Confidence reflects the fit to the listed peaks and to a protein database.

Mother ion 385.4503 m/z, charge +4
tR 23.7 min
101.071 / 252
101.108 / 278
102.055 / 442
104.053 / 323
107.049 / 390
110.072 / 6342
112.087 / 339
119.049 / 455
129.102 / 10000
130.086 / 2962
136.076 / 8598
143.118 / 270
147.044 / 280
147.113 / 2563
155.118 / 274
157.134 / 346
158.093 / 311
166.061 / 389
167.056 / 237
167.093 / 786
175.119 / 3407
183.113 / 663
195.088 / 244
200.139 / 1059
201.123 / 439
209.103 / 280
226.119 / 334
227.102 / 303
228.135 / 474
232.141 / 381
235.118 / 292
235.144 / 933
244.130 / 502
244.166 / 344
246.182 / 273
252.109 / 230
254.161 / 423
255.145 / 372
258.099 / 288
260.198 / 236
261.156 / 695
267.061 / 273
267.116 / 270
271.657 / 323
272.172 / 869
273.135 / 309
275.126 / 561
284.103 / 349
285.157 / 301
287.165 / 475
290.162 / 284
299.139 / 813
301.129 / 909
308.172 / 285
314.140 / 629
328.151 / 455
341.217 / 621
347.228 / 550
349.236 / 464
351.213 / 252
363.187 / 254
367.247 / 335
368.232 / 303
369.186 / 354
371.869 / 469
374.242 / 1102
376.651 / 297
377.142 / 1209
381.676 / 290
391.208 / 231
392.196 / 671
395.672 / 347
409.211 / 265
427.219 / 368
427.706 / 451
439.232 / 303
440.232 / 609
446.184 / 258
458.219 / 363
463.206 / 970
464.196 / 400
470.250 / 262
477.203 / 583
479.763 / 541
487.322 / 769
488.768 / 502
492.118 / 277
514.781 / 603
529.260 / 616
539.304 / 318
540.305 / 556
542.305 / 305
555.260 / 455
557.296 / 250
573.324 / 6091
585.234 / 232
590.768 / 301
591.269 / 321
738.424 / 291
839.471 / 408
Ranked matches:
1. VYYHHTGH[Carbamidomethyl]IGGIK 70%
Precursor neutral mass: 1537.772 Da
Peak assignments:
mz,ion
101.108,imm. K
110.072,imm. H
129.102,y1-18
130.086,y1-17
136.076,imm. Y
147.113,y1
228.135,IGG internal
235.144,a2
244.166,y5^2
260.198,y2
341.217,IGGI internal
371.869,y10^3
374.242,y4
464.196,YYH internal
479.763,y9-18^2
487.322,y5
488.768,y9^2
557.296,y10^2
738.424,y7
839.471,y8

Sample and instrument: The peptides come from proteins digested with trypsin. MS2 spectra: HCD, acquired on Q Exactive HF.